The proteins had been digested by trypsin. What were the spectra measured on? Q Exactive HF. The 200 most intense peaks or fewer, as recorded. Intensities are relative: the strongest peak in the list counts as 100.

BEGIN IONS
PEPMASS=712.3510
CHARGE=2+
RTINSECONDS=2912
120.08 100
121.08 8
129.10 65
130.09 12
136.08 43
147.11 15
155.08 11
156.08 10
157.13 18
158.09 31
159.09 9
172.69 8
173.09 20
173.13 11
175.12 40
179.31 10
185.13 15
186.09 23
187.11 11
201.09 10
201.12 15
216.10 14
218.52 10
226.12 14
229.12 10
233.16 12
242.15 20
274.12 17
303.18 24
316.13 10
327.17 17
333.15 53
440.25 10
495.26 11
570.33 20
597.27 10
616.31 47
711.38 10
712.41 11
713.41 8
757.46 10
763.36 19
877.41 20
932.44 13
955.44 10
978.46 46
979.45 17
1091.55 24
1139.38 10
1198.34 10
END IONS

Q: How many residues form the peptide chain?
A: Its length is 12 residues.

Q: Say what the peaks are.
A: y1 175.12 | y2 303.18 | y5 616.31 | y6 763.36 | y7 877.41 | y8 978.46 | y9 1091.55 | b2 186.09 | b3 333.15 | b3-NH3 316.13 | a2 158.09 | internal TN 216.10 | F immonium 120.08 | F immonium M+1 121.08

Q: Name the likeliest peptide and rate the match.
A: NAFITNFPSEQR (confidence 0.99)

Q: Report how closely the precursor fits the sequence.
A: From the calculated m/z, 712.3519, an error of -1.2 ppm follows.

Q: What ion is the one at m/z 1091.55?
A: The ion y9 accounts for m/z 1091.55: the last 9 residues (ITNFPSEQR), charge 1+.

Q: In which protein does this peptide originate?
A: FAD/NAD(P)-binding domain-containing protein (Aud_006460, A0A8E0QT75, Aspergillus udagawae), residues 271 to 282; number of other genes with the same peptide: 4.

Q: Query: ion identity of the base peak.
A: m/z: 120.08 | Ion: F immonium | Description: the immonium ion of phenylalanine